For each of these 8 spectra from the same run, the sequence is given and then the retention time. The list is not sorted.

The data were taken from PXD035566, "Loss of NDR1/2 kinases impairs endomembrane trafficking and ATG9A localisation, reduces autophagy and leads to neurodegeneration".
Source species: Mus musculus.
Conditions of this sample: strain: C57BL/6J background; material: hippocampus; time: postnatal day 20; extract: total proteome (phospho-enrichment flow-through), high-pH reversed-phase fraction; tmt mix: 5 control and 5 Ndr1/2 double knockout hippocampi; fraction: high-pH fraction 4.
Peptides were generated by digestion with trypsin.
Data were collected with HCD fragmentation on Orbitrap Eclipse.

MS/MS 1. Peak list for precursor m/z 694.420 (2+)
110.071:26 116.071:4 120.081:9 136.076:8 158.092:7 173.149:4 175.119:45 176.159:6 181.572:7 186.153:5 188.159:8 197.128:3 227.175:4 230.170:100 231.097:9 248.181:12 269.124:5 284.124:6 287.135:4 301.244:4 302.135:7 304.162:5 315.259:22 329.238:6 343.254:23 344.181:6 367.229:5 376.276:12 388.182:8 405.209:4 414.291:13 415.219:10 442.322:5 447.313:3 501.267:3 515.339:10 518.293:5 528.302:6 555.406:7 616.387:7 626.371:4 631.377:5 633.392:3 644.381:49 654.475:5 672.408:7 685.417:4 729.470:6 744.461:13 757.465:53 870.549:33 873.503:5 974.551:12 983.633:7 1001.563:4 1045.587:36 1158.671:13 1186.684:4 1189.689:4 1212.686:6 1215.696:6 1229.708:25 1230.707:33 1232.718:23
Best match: [+229.1629]-IATELLLTER
Probability: 0.99
Assigned peaks:
158.092 y_1-NH3
175.119 y_1
227.175 int LL
230.170 cleaved tag
231.097 int TE
284.124 int ATE-H2O
287.135 y_2-NH3
302.135 int ATE
304.162 y_2
315.259 a_1
343.254 b_1
344.181 int TEL
388.182 y_3-NH3
405.209 y_3
414.291 b_2
415.219 int ATEL
501.267 y_4-NH3
515.339 b_3
518.293 y_4
616.387 a_4
626.371 b_4-H2O
631.377 y_5
644.381 b_4
685.417 prec-H2O²⁺
729.470 a_5
744.461 y_6
757.465 b_5
870.549 b_6
873.503 y_7
974.551 y_8
983.633 b_7
1045.587 y_9
tR = 109.9 min

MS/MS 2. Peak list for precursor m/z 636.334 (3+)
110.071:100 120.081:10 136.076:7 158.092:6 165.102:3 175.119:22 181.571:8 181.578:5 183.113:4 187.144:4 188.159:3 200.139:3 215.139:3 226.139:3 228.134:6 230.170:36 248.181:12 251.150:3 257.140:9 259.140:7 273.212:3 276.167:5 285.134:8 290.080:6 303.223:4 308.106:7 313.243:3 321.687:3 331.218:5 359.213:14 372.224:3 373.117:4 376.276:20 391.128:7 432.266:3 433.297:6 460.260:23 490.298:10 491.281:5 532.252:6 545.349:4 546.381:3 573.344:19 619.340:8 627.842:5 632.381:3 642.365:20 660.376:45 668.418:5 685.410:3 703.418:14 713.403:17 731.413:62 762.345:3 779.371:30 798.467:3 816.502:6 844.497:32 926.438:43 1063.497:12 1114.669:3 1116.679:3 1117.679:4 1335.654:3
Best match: [+229.1629]-ETISALHFC[+57.0215]ETLTR
Probability: 0.99
Assigned peaks:
110.071 imm H
120.081 imm F
158.092 y_1-NH3
175.119 y_1
187.144 int TI-CO
215.139 int TI
230.170 cleaved tag
251.150 int LH
257.140 int HF-CO
259.140 y_2-NH3
276.167 y_2
285.134 int HF
290.080 int C[+57.0215]E
308.106 int FC[+57.0215]
331.218 a_1
359.213 b_1
372.224 y_3-NH3
373.117 int C[+57.0215]ET-H2O
391.128 int C[+57.0215]ET
432.266 a_2
460.260 b_2
490.298 y_4
491.281 b_7²⁺
532.252 y_8²⁺
545.349 a_3
573.344 b_3
619.340 y_5
632.381 a_4
642.365 b_4-H2O
660.376 b_4
703.418 a_5
713.403 b_5-H2O
731.413 b_5
762.345 y_6-NH3
779.371 y_6
816.502 a_6
844.497 b_6
926.438 y_7
1063.497 y_8
tR = 89.1 min

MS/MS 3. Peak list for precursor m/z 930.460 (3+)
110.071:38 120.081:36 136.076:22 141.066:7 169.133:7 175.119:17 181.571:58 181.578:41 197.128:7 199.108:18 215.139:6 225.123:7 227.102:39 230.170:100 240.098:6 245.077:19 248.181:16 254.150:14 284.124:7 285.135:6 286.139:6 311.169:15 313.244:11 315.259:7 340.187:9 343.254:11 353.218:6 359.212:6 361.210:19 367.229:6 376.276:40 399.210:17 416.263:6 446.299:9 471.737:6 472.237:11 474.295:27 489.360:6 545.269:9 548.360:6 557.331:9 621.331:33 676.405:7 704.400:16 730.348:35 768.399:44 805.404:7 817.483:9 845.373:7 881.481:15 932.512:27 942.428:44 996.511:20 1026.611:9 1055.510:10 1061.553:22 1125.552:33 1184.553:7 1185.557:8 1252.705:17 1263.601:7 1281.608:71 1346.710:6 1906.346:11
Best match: [+229.1629]-MIM[+15.9949]FLDELGNVPELPDTTEHSR
Probability: 0.99
Assigned peaks:
110.071 imm H
120.081 imm F
169.133 int VP-CO
175.119 y_1
197.128 int VP
199.108 int PE-CO
227.102 int PE
230.170 cleaved tag
245.077 int DE
311.169 int NVP
340.187 int PEL
361.210 b_1
399.210 y_3
446.299 a_2
474.295 b_2
557.331 b_3-CH4SO
621.331 b_3
704.400 b_4-CH4SO
730.348 y_6
768.399 b_4
817.483 b_5-CH4SO
845.373 y_7
881.481 b_5
932.512 b_6-CH4SO
942.428 y_8
996.511 b_6
1055.510 y_9
1061.553 b_7-CH4SO
1125.552 b_7
1184.553 y_10
1185.557 y_10 13C
1263.601 y_11-H2O
1281.608 y_11
tR = 150.7 min

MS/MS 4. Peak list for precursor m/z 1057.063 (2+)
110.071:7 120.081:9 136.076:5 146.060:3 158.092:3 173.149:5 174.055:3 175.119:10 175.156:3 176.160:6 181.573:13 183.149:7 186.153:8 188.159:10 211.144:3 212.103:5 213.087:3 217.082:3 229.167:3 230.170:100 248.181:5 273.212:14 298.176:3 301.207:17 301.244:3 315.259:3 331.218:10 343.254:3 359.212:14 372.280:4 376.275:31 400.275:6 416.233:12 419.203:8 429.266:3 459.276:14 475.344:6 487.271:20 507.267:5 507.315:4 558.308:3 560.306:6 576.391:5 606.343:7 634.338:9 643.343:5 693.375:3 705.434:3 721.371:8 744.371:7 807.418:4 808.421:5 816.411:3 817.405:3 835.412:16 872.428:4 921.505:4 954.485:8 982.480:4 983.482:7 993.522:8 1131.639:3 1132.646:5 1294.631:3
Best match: [+229.1629]-EGAFSNFPISEETVK[+229.1629]
Probability: 0.99
Assigned peaks:
120.081 imm F
230.170 cleaved tag
298.176 int PIS
331.218 a_1
359.212 b_1
376.275 y_1
416.233 b_2
459.276 a_3
475.344 y_2
487.271 b_3
576.391 y_3
606.343 a_4
634.338 b_4
693.375 a_5
705.434 y_4
721.371 b_5
807.418 a_6
817.405 b_6-H2O
835.412 b_6
921.505 y_6
954.485 a_7
982.480 b_7
1131.639 y_8
tR = 109.6 min

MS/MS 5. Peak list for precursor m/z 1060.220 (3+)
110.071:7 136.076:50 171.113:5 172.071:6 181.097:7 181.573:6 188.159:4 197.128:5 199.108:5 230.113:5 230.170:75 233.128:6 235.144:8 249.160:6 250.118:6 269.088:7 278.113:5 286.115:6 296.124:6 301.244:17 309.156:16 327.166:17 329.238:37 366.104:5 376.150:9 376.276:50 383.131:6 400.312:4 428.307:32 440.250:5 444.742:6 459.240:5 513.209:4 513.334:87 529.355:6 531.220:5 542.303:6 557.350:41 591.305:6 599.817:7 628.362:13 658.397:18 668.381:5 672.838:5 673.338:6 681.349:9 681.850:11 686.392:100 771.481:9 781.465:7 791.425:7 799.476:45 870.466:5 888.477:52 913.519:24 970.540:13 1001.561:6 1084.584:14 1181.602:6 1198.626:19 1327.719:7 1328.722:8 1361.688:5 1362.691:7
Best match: [+229.1629]-VVEEINGNNYVYIDPTQLPYDHK[+229.1629]
Probability: 0.99
Assigned peaks:
110.071 imm H
136.076 imm Y
171.113 int PT-CO
172.071 int NG
181.097 int PT-H2O
199.108 int PT
230.113 int TQ
230.170 cleaved tag
250.118 int NY-CO
278.113 int NY
286.115 int NGN
301.244 a_1
309.156 int PTQ-H2O
327.166 int PTQ
329.238 b_1
376.150 int PYD
376.276 y_1
400.312 a_2
428.307 b_2
440.250 int PTQL
444.742 y_5²⁺
513.209 int PYDH
513.334 y_2
529.355 a_3
557.350 b_3
628.362 y_3
658.397 a_4
668.381 b_4-H2O
686.392 b_4
771.481 a_5
781.465 b_5-H2O
791.425 y_4
799.476 b_5
870.466 y_5-H2O
888.477 y_5
913.519 b_6
970.540 b_7
1001.561 y_6
1084.584 b_8
1181.602 b_9-NH3
1198.626 b_9
1327.719 y_9
1328.722 y_9 13C
1361.688 b_10
1362.691 b_10 13C
tR = 121.4 min

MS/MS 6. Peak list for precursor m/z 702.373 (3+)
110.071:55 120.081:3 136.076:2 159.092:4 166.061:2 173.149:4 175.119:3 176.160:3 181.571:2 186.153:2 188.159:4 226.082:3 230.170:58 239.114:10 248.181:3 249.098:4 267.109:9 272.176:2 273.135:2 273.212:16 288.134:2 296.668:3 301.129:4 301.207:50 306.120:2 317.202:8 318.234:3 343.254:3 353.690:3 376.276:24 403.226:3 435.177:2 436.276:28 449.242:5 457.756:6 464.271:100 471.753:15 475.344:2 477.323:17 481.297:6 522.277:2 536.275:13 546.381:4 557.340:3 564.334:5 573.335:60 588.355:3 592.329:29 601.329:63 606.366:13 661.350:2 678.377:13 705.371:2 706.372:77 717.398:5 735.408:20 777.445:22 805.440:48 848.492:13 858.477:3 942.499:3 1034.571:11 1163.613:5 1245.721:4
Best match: [+229.1629]-SFQNVHEWLEETK[+229.1629]
Probability: 0.99
Assigned peaks:
110.071 imm H
120.081 imm F
159.092 imm W
230.170 cleaved tag
239.114 int HE-CO
249.098 int HE-H2O
267.109 int HE
317.202 b_1
376.276 y_1
436.276 a_2
464.271 b_2
471.753 b_6²⁺
477.323 y_2
536.275 b_7²⁺
564.334 a_3
588.355 y_3-H2O
592.329 b_3
606.366 y_3
678.377 a_4
706.372 b_4
717.398 y_4-H2O
735.408 y_4
777.445 a_5
805.440 b_5
848.492 y_5
942.499 b_6
1034.571 y_6
1163.613 y_7
tR = 99.9 min

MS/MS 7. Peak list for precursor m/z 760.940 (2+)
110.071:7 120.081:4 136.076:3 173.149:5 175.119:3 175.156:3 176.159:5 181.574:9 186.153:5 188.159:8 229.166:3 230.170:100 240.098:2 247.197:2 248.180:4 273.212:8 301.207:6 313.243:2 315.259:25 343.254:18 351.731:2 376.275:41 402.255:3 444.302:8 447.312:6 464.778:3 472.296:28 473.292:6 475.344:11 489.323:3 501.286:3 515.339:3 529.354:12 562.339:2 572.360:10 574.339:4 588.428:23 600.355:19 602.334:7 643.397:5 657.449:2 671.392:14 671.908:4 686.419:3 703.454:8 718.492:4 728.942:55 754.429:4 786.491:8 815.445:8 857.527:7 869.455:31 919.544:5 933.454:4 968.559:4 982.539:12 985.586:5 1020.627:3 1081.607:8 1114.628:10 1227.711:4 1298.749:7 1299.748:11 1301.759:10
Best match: [+229.1629]-IEQAM[+15.9949]DLVK[+229.1629]
Probability: 0.99
Assigned peaks:
230.170 cleaved tag
315.259 a_1
343.254 b_1
376.275 y_1
444.302 a_2
472.296 b_2
475.344 y_2
572.360 a_3
588.428 y_3
600.355 b_3
643.397 a_4
671.392 b_4
703.454 y_4
728.942 prec-CH4SO²⁺
754.429 b_5-CH4SO
786.491 y_5-CH4SO
857.527 y_6-CH4SO
869.455 b_6-CH4SO
933.454 b_6
982.539 b_7-CH4SO
985.586 y_7-CH4SO
1081.607 b_8-CH4SO
1114.628 y_8-CH4SO
tR = 80.7 min

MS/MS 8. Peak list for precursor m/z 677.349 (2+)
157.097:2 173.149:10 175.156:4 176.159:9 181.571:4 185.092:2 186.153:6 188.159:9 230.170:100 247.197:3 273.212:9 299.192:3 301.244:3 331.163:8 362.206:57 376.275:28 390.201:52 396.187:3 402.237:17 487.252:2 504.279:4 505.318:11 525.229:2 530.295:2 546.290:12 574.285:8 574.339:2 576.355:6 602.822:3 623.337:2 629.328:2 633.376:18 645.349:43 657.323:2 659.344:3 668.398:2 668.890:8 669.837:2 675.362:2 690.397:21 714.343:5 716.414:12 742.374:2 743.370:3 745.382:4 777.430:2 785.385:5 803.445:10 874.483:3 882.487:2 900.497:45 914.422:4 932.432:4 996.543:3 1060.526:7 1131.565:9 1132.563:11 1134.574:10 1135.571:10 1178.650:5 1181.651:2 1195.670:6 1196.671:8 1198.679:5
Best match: [+229.1629]-C[+57.0215]PSM[+15.9949]GAEK[+229.1629]
Probability: 0.99
Assigned peaks:
230.170 cleaved tag
362.206 a_1
376.275 y_1
390.201 b_1
487.252 b_2
505.318 y_2
546.290 a_3
574.285 b_3
576.355 y_3
633.376 y_4
645.349 prec-CH4SO²⁺
657.323 b_4-CH4SO
714.343 b_5-CH4SO
716.414 y_5-CH4SO
785.385 b_6-CH4SO
803.445 y_6-CH4SO
900.497 y_7-CH4SO
914.422 b_7-CH4SO
tR = 28.5 min